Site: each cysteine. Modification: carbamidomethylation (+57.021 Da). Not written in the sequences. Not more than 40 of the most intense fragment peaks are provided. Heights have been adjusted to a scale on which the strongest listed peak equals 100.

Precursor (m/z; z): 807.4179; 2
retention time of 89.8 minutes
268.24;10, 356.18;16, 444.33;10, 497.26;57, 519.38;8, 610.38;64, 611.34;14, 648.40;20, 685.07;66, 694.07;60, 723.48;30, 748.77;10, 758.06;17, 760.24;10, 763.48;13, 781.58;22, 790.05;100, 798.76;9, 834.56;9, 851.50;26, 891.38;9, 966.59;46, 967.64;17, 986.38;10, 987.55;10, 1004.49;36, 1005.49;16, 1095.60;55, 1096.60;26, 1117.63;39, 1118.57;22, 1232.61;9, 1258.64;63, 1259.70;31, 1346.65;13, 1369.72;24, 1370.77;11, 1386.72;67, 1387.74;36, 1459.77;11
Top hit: VQQYEDQIINDLK[Label:13C(6)15N(2)], firm
Modifications: a heavy SILAC label on K13
Precursor mass error: +1.5 ppm
Taxon: Staphylococcus aureus
Neutral mass: 1612.821 Da
Residues whose order the peaks leave open: N10-D11
What each peak is:
y2: 268.24
b3: 356.18
y4: 497.26
b4: 519.38
y5: 610.38
y5 iso1: 611.34
b5: 648.40
y11++: 694.07
y6: 723.48
y12++: 758.06
b6: 763.48
parent-H2O++: 798.76
y7-NH3: 834.56
y7: 851.50
b7: 891.38
y8: 966.59
y8 iso1: 967.64
b8-H2O: 986.38
b8: 1004.49
b8 iso1: 1005.49
y9: 1095.60
y9 iso1: 1096.60
b9: 1117.63
b9 iso1: 1118.57
y10: 1258.64
y10 iso1: 1259.70
b11: 1346.65
y11-NH3: 1369.72
y11-NH3 iso1: 1370.77
y11: 1386.72
y11 iso1: 1387.74
b12: 1459.77

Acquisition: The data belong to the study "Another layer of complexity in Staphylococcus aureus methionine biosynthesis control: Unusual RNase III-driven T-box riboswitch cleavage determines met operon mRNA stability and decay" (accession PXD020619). The sample under study is from Staphylococcus aureus subsp. aureus str. Newman. Digested with trypsin. Fragmentation | CID. The fragment scans are low resolution (about ±0.5 m/z).